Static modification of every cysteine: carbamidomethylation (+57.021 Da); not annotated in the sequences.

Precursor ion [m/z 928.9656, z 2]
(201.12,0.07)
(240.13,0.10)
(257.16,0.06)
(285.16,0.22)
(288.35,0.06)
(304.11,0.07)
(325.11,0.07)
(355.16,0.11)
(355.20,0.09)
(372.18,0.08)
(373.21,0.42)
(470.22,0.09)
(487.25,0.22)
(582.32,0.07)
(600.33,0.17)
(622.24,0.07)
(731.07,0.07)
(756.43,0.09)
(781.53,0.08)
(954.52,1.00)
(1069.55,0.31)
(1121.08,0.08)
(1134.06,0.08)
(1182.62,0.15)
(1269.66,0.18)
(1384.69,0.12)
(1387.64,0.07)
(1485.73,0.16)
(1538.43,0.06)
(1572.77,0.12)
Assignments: y3 +PEK 373.21, y4 +N 487.25, y5 +I 600.33, y7 +GV 756.43, y9 +PT 954.52, y10 +D 1069.55, y11 +L 1182.62, y12 +S 1269.66, y13 +D 1384.69, y14 +T 1485.73, y15 +S 1572.77, b3 +GNL 285.16, b4 +S 372.18, y3-H2O 355.20, y4-NH3 470.22, y5-H2O 582.32, b4-NH3 355.16, a3 257.16, internal LS 201.12, internal STD 304.11
Peptide: GNLSTDSLDPTGVINPEK
Match confidence: near certain
Modifications: none
Elemental formula: C78H129N21O31
Share of listed intensity explained: 84%
Bond coverage: 11 of 17
Protein match: Glycine--tRNA ligase beta subunit (glyS, B1XK79)
Protein positions: 607-624
Residues whose order the peaks leave open: G1-L3, P10-T11, G12-V13, P16-K18

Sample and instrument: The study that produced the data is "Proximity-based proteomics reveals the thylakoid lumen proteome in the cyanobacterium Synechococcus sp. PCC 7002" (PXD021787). Organisms in this study: Synechococcus sp. and Picosynechococcus sp. PCC 7002. Sample details: strain: PCC 7002; material: cells; medium: A+ medium, 37 °C, continuous light; treatment: biotin-phenol 2.5 mM 30 min then H2O2 10 mM 1 min (APEX2 labelling); extract: streptavidin enrichment of biotinylated proteins, on-bead trypsin digest. The sample was digested using trypsin. MS used: Q Exactive HF-X. Charge deconvolution was applied to those fragments whose charge was readable.